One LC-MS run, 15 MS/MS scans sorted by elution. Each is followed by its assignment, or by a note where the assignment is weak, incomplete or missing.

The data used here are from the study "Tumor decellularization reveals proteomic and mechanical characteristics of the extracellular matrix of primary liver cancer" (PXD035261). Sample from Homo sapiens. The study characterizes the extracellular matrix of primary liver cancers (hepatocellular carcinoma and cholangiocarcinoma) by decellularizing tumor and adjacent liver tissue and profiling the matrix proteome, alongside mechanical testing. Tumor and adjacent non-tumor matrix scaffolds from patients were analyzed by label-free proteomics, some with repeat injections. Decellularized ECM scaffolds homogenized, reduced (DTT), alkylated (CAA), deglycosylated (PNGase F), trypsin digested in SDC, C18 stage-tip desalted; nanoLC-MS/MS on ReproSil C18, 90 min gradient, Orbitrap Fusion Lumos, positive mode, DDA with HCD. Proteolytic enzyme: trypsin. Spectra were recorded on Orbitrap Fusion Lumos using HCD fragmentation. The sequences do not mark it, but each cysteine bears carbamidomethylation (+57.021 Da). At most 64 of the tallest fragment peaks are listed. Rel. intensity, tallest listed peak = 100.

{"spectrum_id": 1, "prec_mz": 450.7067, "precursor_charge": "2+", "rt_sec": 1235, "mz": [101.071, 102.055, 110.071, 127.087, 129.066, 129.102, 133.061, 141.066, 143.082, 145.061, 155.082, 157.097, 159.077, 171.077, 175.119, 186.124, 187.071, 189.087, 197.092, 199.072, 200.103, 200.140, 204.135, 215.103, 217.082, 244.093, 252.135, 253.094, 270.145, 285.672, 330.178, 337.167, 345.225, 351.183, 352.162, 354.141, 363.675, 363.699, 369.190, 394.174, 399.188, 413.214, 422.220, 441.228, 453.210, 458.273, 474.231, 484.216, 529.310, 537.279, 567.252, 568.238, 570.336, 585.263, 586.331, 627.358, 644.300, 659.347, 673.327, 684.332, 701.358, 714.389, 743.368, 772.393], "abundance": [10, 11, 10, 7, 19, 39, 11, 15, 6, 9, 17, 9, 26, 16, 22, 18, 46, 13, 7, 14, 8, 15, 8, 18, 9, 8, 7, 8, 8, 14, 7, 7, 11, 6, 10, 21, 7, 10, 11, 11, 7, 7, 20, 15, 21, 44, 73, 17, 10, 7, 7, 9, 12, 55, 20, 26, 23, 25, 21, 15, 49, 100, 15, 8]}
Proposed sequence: ESVTDHVN
Posterior probability: 99%
Modified residues: none; Monoisotopic mass: 899.3985 Da; Precursor mass error: +0.4 ppm; Cleavages seen: 5 of 7; Order not fixed by the main ion series: E1-S2, H6-V7
Peak identities: a1 at 102.055, Imm-H at 110.071, y1 at 133.061, a2 at 189.087, b2-H2O at 199.072, y2-NH3 at 215.103, b2 at 217.082, y3-NH3 at 352.162, y3 at 369.190, b4-H2O at 399.188, y4 at 484.216, y5-H2O at 567.252, y5-NH3 at 568.238, y5 at 585.263, y6 at 684.332

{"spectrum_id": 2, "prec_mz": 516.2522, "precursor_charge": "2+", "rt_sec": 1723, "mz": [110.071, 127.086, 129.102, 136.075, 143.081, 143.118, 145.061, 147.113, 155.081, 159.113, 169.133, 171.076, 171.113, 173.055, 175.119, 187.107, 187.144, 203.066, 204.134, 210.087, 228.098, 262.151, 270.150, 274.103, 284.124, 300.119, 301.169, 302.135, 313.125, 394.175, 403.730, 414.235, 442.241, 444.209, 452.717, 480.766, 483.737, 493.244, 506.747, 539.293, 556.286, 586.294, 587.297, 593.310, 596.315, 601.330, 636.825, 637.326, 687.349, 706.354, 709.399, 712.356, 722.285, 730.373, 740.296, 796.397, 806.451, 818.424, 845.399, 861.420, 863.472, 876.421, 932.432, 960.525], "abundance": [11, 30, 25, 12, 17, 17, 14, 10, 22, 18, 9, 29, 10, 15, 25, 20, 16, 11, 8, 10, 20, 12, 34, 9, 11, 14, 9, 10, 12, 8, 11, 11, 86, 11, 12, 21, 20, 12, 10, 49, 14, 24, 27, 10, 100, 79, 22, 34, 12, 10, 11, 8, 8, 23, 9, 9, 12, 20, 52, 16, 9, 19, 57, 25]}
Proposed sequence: VSDQ(deam)PLESR
Posterior probability: 99%
Modified residues: deamidation on Q4; Monoisotopic mass: 1030.4931 Da; Precursor mass error: -3.2 ppm; Cleavages seen: 6 of 8; Order not fixed by the main ion series: P5-E7
Peak identities: a2 at 159.113, y1 at 175.119, b2 at 187.107, y2 at 262.151, b3-H2O at 284.124, y5++ at 301.169, b3 at 302.135, y5 at 601.330, y6-H2O at 712.356, y6 at 730.373, y7 at 845.399, y8 at 932.432

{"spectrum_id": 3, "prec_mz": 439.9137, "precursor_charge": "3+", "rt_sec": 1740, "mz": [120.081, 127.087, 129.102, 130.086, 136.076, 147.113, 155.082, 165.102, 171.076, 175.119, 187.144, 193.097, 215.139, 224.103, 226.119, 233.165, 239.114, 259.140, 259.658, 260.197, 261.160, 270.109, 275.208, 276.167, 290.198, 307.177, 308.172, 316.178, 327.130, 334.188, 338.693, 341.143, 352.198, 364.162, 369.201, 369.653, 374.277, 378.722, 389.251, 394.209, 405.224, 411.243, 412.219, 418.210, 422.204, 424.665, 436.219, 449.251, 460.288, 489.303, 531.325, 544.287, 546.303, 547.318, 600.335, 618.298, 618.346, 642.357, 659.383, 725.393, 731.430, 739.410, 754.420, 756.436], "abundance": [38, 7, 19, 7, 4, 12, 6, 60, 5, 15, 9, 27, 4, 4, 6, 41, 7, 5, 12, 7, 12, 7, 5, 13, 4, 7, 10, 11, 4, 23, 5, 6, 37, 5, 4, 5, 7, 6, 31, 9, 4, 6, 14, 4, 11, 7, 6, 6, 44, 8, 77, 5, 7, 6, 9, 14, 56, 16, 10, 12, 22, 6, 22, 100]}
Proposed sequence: ITHPP(ox)PQAALTR
Posterior probability: 60%
Not ruled out: ITHP(ox)PPQAALTR (10%)
Peak identities (top candidate): y1 at 175.119, a2 at 187.144, b2 at 215.139, int(PQ) at 226.119, int(TH) at 239.114, y2-NH3 at 259.140, y2 at 276.167, b3-H2O at 334.188, b3 at 352.198, y7++ at 378.722, y3 at 389.251, b7++ at 394.209, int(PP(ox)PQ) at 436.219, b4 at 449.251, y4 at 460.288, y5 at 531.325, b5-H2O at 544.287, y6-NH3 at 642.357, y6 at 659.383, y7-NH3 at 739.410, y7 at 756.436

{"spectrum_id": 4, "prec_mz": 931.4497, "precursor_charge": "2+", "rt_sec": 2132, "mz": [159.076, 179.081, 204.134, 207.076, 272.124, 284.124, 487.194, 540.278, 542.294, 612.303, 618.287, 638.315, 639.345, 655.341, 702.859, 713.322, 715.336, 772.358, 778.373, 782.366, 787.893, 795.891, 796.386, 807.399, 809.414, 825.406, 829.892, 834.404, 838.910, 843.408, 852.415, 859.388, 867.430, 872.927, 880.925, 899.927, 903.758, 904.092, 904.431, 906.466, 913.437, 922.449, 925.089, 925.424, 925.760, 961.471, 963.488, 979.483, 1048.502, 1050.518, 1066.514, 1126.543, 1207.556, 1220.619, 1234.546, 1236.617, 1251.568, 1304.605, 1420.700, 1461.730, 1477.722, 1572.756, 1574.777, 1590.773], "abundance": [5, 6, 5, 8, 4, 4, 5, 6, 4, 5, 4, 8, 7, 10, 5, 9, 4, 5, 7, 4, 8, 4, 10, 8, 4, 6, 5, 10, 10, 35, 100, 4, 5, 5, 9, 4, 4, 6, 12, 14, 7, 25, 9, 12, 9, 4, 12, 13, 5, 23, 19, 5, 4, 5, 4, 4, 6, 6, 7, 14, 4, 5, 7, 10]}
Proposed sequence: TGP(ox)P(ox)GPSGISGPP(ox)GP(ox)P(ox)GPAGK
Posterior probability: 55%
Not ruled out: TGP(ox)P(ox)GPSGISGPP(ox)GPP(ox)GP(ox)AGK (10%)
Peak identities (top candidate): b2 at 159.076, y2 at 204.134, b3 at 272.124, int(GP(ox)P(ox)) at 284.124, y6 at 542.294, y7-NH3 at 638.315, y7 at 655.341, b9-H2O at 778.373, y18++ at 795.891, b9 at 796.386, y9 at 825.406, y19-H2O++ at 843.408, y19++ at 852.415, y20++ at 880.925, y11 at 979.483, y12-H2O at 1048.502, y12 at 1066.514, b14 at 1207.556, y14 at 1236.617, y16 at 1420.700, y17 at 1477.722, y18-H2O at 1572.756, y18 at 1590.773

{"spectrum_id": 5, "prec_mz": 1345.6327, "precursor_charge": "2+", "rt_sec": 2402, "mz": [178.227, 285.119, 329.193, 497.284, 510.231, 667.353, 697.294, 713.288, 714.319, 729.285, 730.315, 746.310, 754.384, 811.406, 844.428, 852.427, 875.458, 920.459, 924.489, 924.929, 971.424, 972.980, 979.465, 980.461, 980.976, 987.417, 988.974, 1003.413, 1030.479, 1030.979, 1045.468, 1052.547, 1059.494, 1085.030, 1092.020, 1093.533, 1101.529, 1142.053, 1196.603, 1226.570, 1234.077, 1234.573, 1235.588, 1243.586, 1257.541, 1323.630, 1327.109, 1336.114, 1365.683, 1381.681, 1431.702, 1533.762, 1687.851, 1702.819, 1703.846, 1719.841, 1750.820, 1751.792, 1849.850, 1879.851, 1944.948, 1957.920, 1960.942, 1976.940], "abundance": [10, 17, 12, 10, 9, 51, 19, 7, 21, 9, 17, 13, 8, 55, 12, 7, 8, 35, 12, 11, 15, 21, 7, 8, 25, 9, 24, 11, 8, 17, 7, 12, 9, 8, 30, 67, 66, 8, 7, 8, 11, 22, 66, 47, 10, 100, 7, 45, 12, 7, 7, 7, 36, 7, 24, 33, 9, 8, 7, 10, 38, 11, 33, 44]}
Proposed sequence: GFP(ox)GNP(ox)GAP(ox)GSP(ox)GPAGQQGAIGSP(ox)GPAGPR
Posterior probability: 35%
Peak identities: int(P(ox)GN) at 285.119, y3 at 329.193, y5 at 497.284, y7 at 667.353, b8-NH3 at 713.288, b8 at 730.315, y8 at 754.384, y9 at 811.406, y19++ at 852.427, y10 at 924.489, y22++ at 980.976, b11 at 987.417, y12 at 1052.547, y25++ at 1101.529, y28-H2O++ at 1234.573, y28++ at 1243.586, y15 at 1365.683, y19 at 1703.846, b21 at 1879.851, y22 at 1960.942

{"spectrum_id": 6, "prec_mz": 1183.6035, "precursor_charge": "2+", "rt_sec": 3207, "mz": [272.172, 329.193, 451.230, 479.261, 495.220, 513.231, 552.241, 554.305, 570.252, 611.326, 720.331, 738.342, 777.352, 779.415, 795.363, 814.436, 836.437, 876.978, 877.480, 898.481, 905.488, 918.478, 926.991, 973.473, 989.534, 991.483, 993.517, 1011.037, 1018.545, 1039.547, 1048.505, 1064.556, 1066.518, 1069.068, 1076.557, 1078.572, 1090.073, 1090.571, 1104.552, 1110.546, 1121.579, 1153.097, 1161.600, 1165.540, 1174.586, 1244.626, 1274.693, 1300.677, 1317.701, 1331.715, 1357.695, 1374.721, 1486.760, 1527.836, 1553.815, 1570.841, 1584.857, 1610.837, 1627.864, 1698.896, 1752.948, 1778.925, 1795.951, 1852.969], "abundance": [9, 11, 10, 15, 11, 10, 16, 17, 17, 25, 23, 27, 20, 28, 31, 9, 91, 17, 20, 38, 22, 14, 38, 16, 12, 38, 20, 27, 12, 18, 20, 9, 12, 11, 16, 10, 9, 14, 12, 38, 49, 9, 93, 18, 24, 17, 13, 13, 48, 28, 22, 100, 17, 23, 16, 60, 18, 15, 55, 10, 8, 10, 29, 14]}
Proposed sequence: GETGPAGPAGPVGPVGARGPAGPQ(deam)GPR picked at isotope +1
Posterior probability: 90%
Modified residues: deamidation on Q24; Monoisotopic mass: 2364.1935 Da; Cleavages seen: 15 of 26; Order not fixed by the main ion series: G1-E2, P5-A6, P11-V12, P14-V15, R18-Q24, P26-R27
Peak identities: y2 at 272.172, y3 at 329.193, int(PAGPAG) at 451.230, int(PAGPVG) at 479.261, b6-H2O at 495.220, b6 at 513.231, b7-H2O at 552.241, b7 at 570.252, b9-H2O at 720.331, b9 at 738.342, b10-H2O at 777.352, b10 at 795.363, y18++ at 814.436, y20++ at 898.481, y21-NH3++ at 918.478, y21++ at 926.991, b12-H2O at 973.473, b12 at 991.483, y10 at 993.517, y23++ at 1011.037, y24++ at 1039.547, b13 at 1048.505, y11 at 1064.556, y25++ at 1090.073, y25++ M+1 at 1090.571, y12-NH3 at 1104.552, y12 at 1121.579, p-NH3++ at 1174.586, b15 at 1244.626, y14-NH3 at 1300.677, y14 at 1317.701, y15-NH3 at 1357.695, y15 at 1374.721, y17-NH3 at 1553.815, y17 at 1570.841, y18-NH3 at 1610.837, y18 at 1627.864, y19 at 1698.896, y20-NH3 at 1778.925, y20 at 1795.951, y21 at 1852.969

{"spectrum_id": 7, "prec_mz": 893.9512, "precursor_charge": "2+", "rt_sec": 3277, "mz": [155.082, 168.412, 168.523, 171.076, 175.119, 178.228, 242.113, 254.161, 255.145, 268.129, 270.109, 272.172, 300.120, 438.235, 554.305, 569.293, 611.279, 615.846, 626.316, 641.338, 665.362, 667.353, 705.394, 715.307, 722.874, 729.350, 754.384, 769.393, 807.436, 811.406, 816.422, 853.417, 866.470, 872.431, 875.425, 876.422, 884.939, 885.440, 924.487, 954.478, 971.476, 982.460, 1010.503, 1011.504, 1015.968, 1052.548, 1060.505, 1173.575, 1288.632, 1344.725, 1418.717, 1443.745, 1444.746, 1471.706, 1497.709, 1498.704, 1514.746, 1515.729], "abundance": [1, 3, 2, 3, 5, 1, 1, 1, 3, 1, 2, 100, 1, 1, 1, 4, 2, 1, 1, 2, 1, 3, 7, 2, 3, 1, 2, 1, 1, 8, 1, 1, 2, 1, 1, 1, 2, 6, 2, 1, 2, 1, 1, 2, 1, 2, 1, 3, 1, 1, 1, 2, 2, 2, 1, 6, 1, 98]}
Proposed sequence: NIDRTELQ(deam)TITNDPR
Posterior probability: 80%
Peak identities: y1 at 175.119, y2-H2O at 254.161, y2-NH3 at 255.145, y2 at 272.172, y12++ at 722.874, b6 at 729.350, y7 at 816.422, p-H2O++ at 884.939, p-NH3++ at 885.440, b8 at 971.476, y11 at 1288.632, y12 at 1444.746, b13-H2O at 1497.709, b13-NH3 at 1498.704, b13 at 1515.729

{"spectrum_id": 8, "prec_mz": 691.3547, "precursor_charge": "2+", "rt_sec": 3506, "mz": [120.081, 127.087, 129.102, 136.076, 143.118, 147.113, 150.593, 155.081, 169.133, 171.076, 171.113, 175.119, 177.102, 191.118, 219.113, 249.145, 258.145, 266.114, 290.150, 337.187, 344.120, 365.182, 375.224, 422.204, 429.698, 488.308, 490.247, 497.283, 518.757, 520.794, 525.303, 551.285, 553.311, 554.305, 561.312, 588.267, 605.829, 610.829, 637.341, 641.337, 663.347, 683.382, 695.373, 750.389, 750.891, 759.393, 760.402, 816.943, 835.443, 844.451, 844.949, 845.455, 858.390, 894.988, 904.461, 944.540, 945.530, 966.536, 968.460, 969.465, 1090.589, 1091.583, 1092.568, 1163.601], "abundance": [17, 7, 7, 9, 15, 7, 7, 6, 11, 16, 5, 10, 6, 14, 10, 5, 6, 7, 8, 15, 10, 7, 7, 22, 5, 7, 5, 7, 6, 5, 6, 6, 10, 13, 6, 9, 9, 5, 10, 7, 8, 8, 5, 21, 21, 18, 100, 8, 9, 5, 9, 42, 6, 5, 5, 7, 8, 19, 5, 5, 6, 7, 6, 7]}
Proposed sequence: AFAM(ox)TN(deam)QILVEK
Posterior probability: 45%
Not ruled out: AFAM(ox)TNQ(deam)ILVEK (30%)
Peak identities (top candidate): Imm-F at 120.081, y1-H2O at 129.102, y1 at 147.113, a2 at 191.118, b2 at 219.113, y2-H2O at 258.145, b3 at 290.150, y3 at 375.224, y4 at 488.308, y8 at 945.530, y9 at 1092.568, y10 at 1163.601

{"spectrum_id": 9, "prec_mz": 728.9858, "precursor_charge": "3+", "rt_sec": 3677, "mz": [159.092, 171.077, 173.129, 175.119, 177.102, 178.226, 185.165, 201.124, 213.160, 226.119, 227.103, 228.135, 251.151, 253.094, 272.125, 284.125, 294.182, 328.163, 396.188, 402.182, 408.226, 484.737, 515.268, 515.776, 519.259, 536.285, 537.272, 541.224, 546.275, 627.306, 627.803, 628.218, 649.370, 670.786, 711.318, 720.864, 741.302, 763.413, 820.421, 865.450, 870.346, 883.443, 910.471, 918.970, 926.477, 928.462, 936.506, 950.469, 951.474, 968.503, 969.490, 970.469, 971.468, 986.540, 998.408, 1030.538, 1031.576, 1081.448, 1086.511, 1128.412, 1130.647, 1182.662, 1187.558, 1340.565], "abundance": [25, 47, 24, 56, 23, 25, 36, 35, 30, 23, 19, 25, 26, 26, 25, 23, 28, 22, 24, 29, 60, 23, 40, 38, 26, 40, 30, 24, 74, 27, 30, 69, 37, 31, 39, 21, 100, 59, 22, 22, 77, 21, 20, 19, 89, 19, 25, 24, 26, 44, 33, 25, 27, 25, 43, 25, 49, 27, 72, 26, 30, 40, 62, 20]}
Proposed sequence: N(deam)HTCNLQ(deam)QTCYNLQGGFK
Posterior probability: 90%
Modified residues: deamidation on N1 and deamidation on Q7; Monoisotopic mass: 2183.9364 Da; Precursor mass error: -0.4 ppm; Cleavages seen: 12 of 17; Order not fixed by the main ion series: N1-H2, T3-N5, F17-K18
Peak identities: b2 at 253.094, y2 at 294.182, y4 at 408.226, y5-NH3 at 519.259, y5 at 536.285, b9-H2O++ at 541.224, b5 at 628.218, y6 at 649.370, b6 at 741.302, y7 at 763.413, b7 at 870.346, y8 at 926.477, b8 at 998.408, b9-H2O at 1081.448, y9 at 1086.511, y10 at 1187.558

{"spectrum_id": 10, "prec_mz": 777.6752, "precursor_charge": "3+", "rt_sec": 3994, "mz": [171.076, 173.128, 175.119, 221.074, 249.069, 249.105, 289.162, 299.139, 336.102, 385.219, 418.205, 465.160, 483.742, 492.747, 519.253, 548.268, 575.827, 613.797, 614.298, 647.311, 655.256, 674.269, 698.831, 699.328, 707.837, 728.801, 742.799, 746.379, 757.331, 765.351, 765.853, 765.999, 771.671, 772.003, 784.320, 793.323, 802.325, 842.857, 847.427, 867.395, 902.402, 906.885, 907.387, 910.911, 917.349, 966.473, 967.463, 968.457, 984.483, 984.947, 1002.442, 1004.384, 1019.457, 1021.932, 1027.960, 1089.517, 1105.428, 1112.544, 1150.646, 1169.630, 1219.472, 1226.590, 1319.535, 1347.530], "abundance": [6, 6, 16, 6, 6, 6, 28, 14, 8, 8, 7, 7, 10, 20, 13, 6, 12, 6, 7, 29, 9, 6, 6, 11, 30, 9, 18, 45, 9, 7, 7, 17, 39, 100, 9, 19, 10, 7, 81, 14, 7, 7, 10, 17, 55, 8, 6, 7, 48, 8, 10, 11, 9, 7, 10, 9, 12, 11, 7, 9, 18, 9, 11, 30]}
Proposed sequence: M(ox)FS(-h2o)FSGFDSTNQHTVQTENR
Posterior probability: 75%
Peak identities: y1 at 175.119, y2 at 289.162, y3 at 418.205, y8-H2O++ at 483.742, y8++ at 492.747, y4 at 519.253, y9-NH3++ at 548.268, y10++ at 613.797, y10++ M+1 at 614.298, y5 at 647.311, b6 at 655.256, y12-H2O++ at 698.831, y12-NH3++ at 699.328, y12++ at 707.837, b13++ at 742.799, y6 at 746.379, y13++ at 765.351, y13++ M+1 at 765.853, p-H2O+++ at 771.671, p-NH3+++ at 772.003, b7-H2O at 784.320, b14++ at 793.323, b7 at 802.325, b15++ at 842.857, y7 at 847.427, y15++ at 867.395, y16-NH3++ at 902.402, b16++ at 906.885, b16++ M+1 at 907.387, y16++ at 910.911, b8 at 917.349, y8-H2O at 966.473, y8-NH3 at 967.463, y8-NH3 M+1 at 968.457, y8 at 984.483, b9 at 1004.384, b18++ at 1021.932, b10 at 1105.428, y9 at 1112.544, b11 at 1219.472, y10 at 1226.590, a12 at 1319.535, b12 at 1347.530

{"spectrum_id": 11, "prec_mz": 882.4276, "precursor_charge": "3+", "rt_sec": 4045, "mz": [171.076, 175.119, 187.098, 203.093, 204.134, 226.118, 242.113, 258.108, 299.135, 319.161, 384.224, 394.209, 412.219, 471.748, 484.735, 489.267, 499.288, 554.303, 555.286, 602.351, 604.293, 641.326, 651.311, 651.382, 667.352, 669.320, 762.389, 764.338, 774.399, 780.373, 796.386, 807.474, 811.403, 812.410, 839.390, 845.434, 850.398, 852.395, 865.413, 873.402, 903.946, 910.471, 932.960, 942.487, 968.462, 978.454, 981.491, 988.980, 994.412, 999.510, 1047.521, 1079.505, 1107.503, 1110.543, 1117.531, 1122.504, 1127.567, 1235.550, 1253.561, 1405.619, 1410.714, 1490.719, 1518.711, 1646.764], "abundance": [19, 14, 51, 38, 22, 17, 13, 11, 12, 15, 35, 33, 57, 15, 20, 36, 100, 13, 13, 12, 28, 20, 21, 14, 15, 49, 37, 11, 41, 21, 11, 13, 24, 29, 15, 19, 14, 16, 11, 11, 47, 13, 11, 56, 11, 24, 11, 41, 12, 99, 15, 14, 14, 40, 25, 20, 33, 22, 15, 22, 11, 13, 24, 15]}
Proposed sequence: GPSGLP(ox)GSP(ox)GP(ox)P(ox)GP(ox)P(ox)GIQGPAGLDGLDGK
Posterior probability: 70%
Peak identities: int(P(ox)G) at 171.076, y2 at 204.134, int(GPA) at 226.118, b3 at 242.113, int(P(ox)GS) at 258.108, b4 at 299.135, y3 at 319.161, a5 at 384.224, b5-H2O at 394.209, b5 at 412.219, y10++ at 471.748, y5 at 489.267, y12-H2O++ at 555.286, y6 at 604.293, a8 at 641.326, b8-H2O at 651.311, b8 at 669.320, y16++ at 762.389, y8 at 774.399, b10 at 839.390, y9 at 845.434, y19++ at 903.946, y10 at 942.487, y11-H2O at 981.491, y21++ at 988.980, y11 at 999.510, y12-NH3 at 1110.543, y24++ at 1117.531, b13 at 1122.504, y12 at 1127.567, b14 at 1235.550, b16 at 1405.619, y15 at 1410.714, a17 at 1490.719, b17 at 1518.711, b18 at 1646.764

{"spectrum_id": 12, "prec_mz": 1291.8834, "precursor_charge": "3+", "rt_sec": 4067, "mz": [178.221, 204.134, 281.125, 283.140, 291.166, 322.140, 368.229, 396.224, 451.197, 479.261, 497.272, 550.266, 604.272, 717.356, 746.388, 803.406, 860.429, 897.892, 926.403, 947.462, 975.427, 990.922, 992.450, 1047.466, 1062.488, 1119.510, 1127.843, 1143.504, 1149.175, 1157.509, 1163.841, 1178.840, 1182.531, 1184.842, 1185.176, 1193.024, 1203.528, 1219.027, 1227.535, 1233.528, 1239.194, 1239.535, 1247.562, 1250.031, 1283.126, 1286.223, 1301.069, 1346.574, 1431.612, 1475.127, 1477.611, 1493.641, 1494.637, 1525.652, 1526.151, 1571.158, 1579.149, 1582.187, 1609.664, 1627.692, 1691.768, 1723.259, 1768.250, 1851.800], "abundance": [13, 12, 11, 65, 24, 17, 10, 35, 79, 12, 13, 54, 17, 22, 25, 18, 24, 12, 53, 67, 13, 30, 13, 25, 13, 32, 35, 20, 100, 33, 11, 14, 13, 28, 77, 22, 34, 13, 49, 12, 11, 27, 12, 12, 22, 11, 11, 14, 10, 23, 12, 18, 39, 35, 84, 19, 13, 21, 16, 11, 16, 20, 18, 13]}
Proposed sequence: SAYPGQITSNM(diox)FCAGYLEGGKDSCQGDSGGPVVCSGK
Posterior probability: 85%
Modified residues: dioxidation on M11; Monoisotopic mass: 3872.6386 Da; Precursor mass error: -2.6 ppm; Cleavages seen: 24 of 36; Order not fixed by the main ion series: S1-A2, P4-Q6, T8-M11, F12-C13, G15-Y16, G20-K21, S23-C24, P31-V32, G36-K37
Peak identities: y2 at 204.134, int(PGQ) at 283.140, y3 at 291.166, b3 at 322.140, int(PGQI) at 396.224, y4 at 451.197, int(PGQIT) at 497.272, y5 at 550.266, b6 at 604.272, b7 at 717.356, y7 at 746.388, y8 at 803.406, y9 at 860.429, y18++ at 897.892, y19++ at 926.403, y10 at 947.462, y20++ at 990.922, y21++ at 1047.466, y11 at 1062.488, y12 at 1119.510, y23++ at 1157.509, y34+++ at 1184.842, y34+++ M+1 at 1185.176, y24++ at 1193.024, y35+++ at 1239.194, y35+++ M+1 at 1239.535, y13 at 1247.562, p-NH3+++ at 1286.223, y26++ at 1346.574, y15-NH3 at 1477.611, y15 at 1494.637, y30++ at 1579.149, y16 at 1609.664, y34-NH3++ at 1768.250, y19 at 1851.800

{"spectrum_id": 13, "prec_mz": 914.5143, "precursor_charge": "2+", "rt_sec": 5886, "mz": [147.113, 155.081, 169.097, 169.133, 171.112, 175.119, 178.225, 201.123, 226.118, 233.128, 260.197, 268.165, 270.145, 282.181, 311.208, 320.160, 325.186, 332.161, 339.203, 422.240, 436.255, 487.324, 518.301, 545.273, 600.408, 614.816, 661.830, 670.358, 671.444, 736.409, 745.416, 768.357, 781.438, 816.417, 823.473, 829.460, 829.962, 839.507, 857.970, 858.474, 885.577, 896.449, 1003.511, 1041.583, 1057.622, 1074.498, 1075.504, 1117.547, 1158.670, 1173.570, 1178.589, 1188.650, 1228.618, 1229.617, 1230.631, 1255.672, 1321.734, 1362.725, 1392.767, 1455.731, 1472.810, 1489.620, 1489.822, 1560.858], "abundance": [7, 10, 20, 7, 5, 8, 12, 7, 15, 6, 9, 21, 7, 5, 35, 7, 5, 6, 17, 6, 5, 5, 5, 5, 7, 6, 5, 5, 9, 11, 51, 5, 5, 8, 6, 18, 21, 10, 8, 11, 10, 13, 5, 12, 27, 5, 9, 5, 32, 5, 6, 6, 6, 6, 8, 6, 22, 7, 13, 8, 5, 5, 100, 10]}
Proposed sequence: no peptide assigned

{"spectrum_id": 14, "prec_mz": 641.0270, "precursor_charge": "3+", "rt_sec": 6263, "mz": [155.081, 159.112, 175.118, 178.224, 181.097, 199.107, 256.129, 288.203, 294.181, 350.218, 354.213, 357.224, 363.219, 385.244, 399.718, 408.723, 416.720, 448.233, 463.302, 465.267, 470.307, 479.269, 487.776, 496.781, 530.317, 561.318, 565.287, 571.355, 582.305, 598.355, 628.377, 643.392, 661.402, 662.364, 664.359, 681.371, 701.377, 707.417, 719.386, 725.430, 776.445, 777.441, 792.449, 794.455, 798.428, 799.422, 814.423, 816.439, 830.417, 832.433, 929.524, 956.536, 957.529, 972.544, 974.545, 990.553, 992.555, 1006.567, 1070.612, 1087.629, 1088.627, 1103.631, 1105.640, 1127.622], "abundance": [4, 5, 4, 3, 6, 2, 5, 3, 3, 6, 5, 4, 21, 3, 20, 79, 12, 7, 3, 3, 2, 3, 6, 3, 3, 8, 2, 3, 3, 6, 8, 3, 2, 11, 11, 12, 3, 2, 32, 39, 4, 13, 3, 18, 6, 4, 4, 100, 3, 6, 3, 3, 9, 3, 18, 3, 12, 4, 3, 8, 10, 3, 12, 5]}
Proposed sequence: LW(diox)LHVLPTLPGTLCLR
Posterior probability: 85%
Modified residues: dioxidation on W2; Monoisotopic mass: 1920.0655 Da; Precursor mass error: -3.3 ppm; Cleavages seen: 11 of 15; Order not fixed by the main ion series: L1-H4, P7-T8
Peak identities: int(PG) at 155.081, y1 at 175.118, int(PT-H2O) at 181.097, int(PT) at 199.107, int(PGT) at 256.129, y2 at 288.203, int(LHV) at 350.218, y7-H2O++ at 399.718, y7++ at 408.723, y3 at 448.233, int(LHVL) at 463.302, y8++ at 465.267, b8-H2O++ at 487.776, b8++ at 496.781, y4 at 561.318, b4 at 582.305, y5 at 662.364, b5 at 681.371, y6-H2O at 701.377, y6 at 719.386, b6-H2O at 776.445, b6 at 794.455, y7-H2O at 798.428, y7 at 816.439, y8 at 929.524, b8-H2O at 974.545, b8 at 992.555, b9-H2O at 1087.629, b9-H2O M+1 at 1088.627, b9 at 1105.640, y10 at 1127.622

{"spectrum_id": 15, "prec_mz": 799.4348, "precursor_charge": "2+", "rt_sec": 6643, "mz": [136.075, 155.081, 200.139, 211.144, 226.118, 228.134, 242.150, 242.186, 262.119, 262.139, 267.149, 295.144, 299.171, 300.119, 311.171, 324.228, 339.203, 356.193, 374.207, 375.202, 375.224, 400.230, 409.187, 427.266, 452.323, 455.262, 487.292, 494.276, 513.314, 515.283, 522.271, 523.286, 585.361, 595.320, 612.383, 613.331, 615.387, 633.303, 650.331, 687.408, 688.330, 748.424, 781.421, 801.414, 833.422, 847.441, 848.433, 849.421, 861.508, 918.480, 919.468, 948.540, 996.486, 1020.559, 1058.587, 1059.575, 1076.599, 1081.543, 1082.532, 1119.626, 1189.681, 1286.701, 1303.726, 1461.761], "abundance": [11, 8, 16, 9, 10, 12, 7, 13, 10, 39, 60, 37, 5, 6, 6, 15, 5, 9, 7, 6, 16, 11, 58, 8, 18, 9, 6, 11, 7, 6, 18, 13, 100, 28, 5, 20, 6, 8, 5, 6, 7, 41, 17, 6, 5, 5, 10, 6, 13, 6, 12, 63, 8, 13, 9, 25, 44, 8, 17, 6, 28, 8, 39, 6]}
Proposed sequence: FFNLQSLYPLLKD
Posterior probability: 99%
Modified residues: none; Monoisotopic mass: 1596.8552 Da; Precursor mass error: -0.1 ppm; Cleavages seen: 9 of 12; Order not fixed by the main ion series: P9-L10, K12-D13
Peak identities: Imm-Y at 136.075, int(NL-CO) at 200.139, int(PL) at 211.144, int(NL) at 228.134, int(LQ) at 242.150, int(LK) at 242.186, int(FN) at 262.119, y2 at 262.139, a2 at 267.149, b2 at 295.144, int(PLL) at 324.228, int(NLQ) at 356.193, int(LYP) at 374.207, int(FNL) at 375.202, y3 at 375.224, b3 at 409.187, int(PLLK) at 452.323, int(LYPL) at 487.292, a4 at 494.276, b4 at 522.271, y5 at 585.361, b5-NH3 at 633.303, b5 at 650.331, y6 at 748.424, b7-NH3 at 833.422, y7 at 861.508, y8 at 948.540, b8-NH3 at 996.486, y9-H2O at 1058.587, y9-NH3 at 1059.575, y9 at 1076.599, y10 at 1189.681, y11-NH3 at 1286.701, y11 at 1303.726